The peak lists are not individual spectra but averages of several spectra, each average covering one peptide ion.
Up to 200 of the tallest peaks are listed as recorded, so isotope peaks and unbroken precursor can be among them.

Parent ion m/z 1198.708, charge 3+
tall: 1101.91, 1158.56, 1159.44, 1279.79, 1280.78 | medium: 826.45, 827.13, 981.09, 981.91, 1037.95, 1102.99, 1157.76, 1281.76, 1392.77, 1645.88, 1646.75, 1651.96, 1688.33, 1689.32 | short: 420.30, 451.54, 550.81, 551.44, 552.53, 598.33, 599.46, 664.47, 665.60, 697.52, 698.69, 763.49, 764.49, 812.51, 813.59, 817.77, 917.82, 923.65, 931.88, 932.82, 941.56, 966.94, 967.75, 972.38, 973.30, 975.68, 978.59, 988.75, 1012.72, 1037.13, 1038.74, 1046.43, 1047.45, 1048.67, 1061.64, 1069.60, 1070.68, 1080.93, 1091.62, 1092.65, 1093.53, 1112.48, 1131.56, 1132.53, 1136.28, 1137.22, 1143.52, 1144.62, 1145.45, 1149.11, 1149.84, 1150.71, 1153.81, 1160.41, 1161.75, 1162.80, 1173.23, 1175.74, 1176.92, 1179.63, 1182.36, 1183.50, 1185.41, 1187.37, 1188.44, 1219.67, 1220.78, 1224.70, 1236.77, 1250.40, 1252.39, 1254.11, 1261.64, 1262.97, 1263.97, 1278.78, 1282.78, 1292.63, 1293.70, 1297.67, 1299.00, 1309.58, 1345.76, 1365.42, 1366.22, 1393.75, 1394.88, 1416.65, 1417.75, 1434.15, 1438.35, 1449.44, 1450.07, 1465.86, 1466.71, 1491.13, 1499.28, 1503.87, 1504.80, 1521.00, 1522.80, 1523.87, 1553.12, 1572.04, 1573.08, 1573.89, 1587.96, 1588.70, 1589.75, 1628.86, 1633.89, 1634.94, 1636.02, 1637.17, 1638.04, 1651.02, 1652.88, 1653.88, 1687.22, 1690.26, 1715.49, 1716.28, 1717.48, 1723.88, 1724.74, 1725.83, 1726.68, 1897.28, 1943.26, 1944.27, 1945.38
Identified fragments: 598.33 [y2], 697.52 [y3], 812.51 [y4], 1012.72 [y6], 1069.60 [y7], 1279.79 [y9], 1392.77 [y10], 1521.00 [y11], 1633.89 [y12], 1188.44 [y16(2+)], 1252.39 [y18(2+)], 1587.96 [y24(2+)], 420.30 [b1], 551.44 [b2], 664.47 [b3], 763.49 [b4], 978.59 [b6], 1091.62 [b7], 1219.67 [b9], 1651.96 [b10], 826.45 [b10(2+)], 931.88 [b12(2+)], 981.09 [b13(2+)], 1037.95 [b14(2+)], 1101.91 [b15(2+)], 1158.56 [b16(2+)], 1449.44 [b22(2+)], 1503.87 [y11-NH3], 599.46 [y2+i], 665.60 [b3+i], 698.69 [y3+i], 764.49 [b4+i], 813.59 [y4+i], 1070.68 [y7+i], 1220.78 [b9+i], 1280.78 [y9+i], 1393.75 [y10+i], 1504.80 [y11-NH3+i], 1652.88 [b10+i]
Top candidate: [iTRAQ8plex]-DMIVTNLGAK[iTRAQ8plex]PLVLQIPIGAEDVFK[iTRAQ8plex] - confident, 99%
Modifications: an iTRAQ 8-plex tag on the N-terminus, an iTRAQ 8-plex tag on K10 and an iTRAQ 8-plex tag on K25
Chemical formula: C144[13C]21H277N38[15N]3O44S
Explained intensity: 52%
Backbone bonds with an ion: 18 of 24
Order not fixed by the main ion series: T5-N6, G8-A9, P11-L12, P17-I18, A20-E21, F24-K25

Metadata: In terms of species, the sample is from Arabidopsis thaliana. The experiment used CID for fragmentation. The fragment scans are low resolution (about ±0.5 m/z).